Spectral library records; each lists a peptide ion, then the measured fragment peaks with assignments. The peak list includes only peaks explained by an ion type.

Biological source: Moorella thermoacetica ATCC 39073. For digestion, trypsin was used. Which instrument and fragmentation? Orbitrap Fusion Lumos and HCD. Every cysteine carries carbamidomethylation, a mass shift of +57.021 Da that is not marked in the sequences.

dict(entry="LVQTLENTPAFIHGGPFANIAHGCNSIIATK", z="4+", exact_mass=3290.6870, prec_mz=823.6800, mz=np.array([185.165, 982.992, 963.499, 1197.115, 914.460, 1100.549, 201.123, 129.103, 213.160, 319.199, 248.161, 147.113, 212.104, 110.072, 341.217, 1171.599, 798.412, 215.137, 187.143, 120.080, 432.279, 316.164, 230.112, 228.132, 886.442, 442.263, 1039.522, 550.775, 655.655, 1030.528, 885.934, 424.253]), I=np.array([100, 56, 55, 54, 52, 50, 48, 45, 45, 43, 42, 42, 40, 39, 34, 34, 32, 30, 27, 27, 26, 25, 25, 24, 23, 23, 22, 21, 21, 19, 19, 18]), ann=["a2+", "y19++", "y9+", "y23++", "y18++", "y10+", "int SI", "y1-H2O+", "b2+", "y3+", "y2+", "y1+", "int GGP", "H immonium", "b3+", "y11+", "y23+++", "int TL", "int TL-CO", "F immonium", "y4+", "int PAF", "int QT", "int VQ", "y17++ isotope", "b4+", "y20++", "y10++", "y19+++", "y20-H2O++", "y17++", "b4-H2O+"])
Est. probability: 99%

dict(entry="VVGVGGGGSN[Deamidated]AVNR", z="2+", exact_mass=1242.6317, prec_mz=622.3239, mz=np.array([889.413, 1045.503, 171.150, 256.166, 199.144, 832.392, 129.103, 175.119, 459.269, 327.239, 775.371, 718.349, 988.485, 157.097, 514.250, 661.324, 872.386, 313.187, 289.162, 574.294, 388.233, 158.093, 436.208, 272.136, 1028.492, 1027.484, 445.212, 871.407, 214.118, 355.236, 271.141]), I=np.array([100, 45, 43, 39, 23, 22, 20, 20, 18, 13, 12, 7, 6, 6, 6, 5, 4, 4, 4, 4, 3, 3, 2, 2, 2, 2, 2, 2, 2, 2, 2]), ann=["y10+", "y12+", "a2+", "b3+", "b2+", "y9+", "int VG-CO", "y1+", "y4+", "a4+", "y8+", "y7+", "y11+", "int VG", "y12-H2O++", "y6+", "y10-NH3+", "int VGVG", "y2+", "y5+", "y3+", "y1-NH3+", "y10-H2O++", "y2-NH3+", "y12-H2O+ isotope", "y12-H2O+", "y10++", "y10-H2O+", "int VN", "b4+", "int GVGG"])
Est. probability: 99%